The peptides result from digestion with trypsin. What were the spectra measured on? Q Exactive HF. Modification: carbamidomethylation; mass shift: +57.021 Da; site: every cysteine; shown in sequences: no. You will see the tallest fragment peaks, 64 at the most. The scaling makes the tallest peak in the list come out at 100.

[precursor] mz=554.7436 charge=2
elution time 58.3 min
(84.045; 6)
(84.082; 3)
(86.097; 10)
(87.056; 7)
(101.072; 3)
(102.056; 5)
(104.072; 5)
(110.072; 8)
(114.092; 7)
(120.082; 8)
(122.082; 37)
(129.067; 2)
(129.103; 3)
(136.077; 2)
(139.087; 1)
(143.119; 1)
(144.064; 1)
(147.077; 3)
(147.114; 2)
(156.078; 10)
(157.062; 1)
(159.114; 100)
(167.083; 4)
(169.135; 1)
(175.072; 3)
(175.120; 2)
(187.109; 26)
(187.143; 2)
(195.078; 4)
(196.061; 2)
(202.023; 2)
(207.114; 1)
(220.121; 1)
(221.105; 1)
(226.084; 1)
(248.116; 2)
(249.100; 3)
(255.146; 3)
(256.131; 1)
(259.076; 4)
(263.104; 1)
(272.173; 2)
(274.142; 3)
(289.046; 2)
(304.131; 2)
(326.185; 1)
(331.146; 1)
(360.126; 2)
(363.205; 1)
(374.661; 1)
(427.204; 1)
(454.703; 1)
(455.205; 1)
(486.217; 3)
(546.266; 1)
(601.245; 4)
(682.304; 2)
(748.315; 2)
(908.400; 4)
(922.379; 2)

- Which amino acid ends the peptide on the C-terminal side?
  Histidine, H.

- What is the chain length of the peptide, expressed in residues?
  10 residues.

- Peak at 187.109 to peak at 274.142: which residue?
  Subtraction gives 87.033, which matches the residue mass of serine (S) (87.032).

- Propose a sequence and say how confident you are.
  SVSSFDCAVH
Certainty: almost certain, 99%
Other candidates: nothing close

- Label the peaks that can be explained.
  [(156.08, "y1"), (255.15, "y2"), (326.19, "y3"), (486.22, "y4"), (601.25, "y5"), (748.32, "y6"), (374.66, "y6++"), (922.38, "y8"), (187.11, "b2"), (274.14, "b3"), (256.13, "b3-H2O"), (159.11, "a2"), (147.08, "internal-SS-CO"), (157.06, "internal-SS-H2O"), (175.07, "internal-SS"), (263.10, "internal-FD"), (331.15, "internal-CAV"), (110.07, "H immonium"), (120.08, "F immonium")]

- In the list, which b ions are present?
  b2 and b3.